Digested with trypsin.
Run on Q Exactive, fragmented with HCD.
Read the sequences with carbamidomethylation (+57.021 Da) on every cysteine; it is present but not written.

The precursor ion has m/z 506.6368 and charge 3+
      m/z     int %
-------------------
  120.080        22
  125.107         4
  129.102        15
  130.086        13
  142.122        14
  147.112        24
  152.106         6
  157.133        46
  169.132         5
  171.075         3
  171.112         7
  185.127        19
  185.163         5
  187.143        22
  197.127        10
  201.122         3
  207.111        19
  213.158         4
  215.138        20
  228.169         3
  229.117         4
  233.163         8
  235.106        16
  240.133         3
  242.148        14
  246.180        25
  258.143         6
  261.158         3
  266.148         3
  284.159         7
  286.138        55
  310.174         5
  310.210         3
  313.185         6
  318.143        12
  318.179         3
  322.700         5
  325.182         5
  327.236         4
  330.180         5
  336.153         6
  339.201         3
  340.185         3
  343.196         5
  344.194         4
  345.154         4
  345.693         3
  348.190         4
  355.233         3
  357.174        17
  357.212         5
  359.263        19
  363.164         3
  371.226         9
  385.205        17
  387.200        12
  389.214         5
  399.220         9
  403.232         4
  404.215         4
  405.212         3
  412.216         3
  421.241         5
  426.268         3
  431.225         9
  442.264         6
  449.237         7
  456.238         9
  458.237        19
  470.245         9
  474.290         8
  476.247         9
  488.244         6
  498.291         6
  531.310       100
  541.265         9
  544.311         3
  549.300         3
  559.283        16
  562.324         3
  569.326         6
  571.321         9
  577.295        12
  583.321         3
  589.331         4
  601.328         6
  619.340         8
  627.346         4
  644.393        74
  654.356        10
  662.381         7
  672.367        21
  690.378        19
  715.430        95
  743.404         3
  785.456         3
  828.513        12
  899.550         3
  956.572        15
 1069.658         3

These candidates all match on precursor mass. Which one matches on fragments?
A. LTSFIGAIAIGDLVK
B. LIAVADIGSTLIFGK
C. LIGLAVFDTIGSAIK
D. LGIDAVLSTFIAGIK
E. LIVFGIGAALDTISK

A, namely LTSFIGAIAIGDLVK.

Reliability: confident
Assignments: 120.080: imm(F), 129.102: y1-H2O, 130.086: y1-NH3, 147.112: y1, 157.133: internal AI-CO, 171.112: internal IG, 185.127: internal AI, 185.163: internal LV-CO, 187.143: a2, 197.127: b2-H2O, 201.122: internal DL-CO, 207.111: internal SF-CO, 213.158: internal LV, 215.138: b2, 228.169: y2-H2O, 229.117: internal DL, 233.163: internal FI-CO, 235.106: internal SF, 242.148: internal IGA, 246.180: y2, 261.158: internal FI, 284.159: b3-H2O, 286.138: internal IGD, 313.185: internal GAIA, 318.143: internal TSF-H2O, 318.179: internal FIG, 322.700: y6^2, 330.180: internal SFI-H2O, 336.153: internal TSF, 348.190: internal SFI, 355.233: internal IGAI, 357.174: internal AIGD, 359.263: y3, 385.205: internal GDLV, 389.214: internal FIGA, 399.220: internal IGDL, 405.212: internal SFIG, 421.241: a4, 431.225: b4-H2O, 449.237: b4, 474.290: y4, 531.310: y5, 544.311: b5-H2O, 562.324: b5, 601.328: b6-H2O, 619.340: b6, 644.393: y6, 662.381: a7, 672.367: b7-H2O, 690.378: b7, 715.430: y7, 785.456: b8-H2O, 828.513: y8, 899.550: y9, 956.572: y10, 1069.658: y11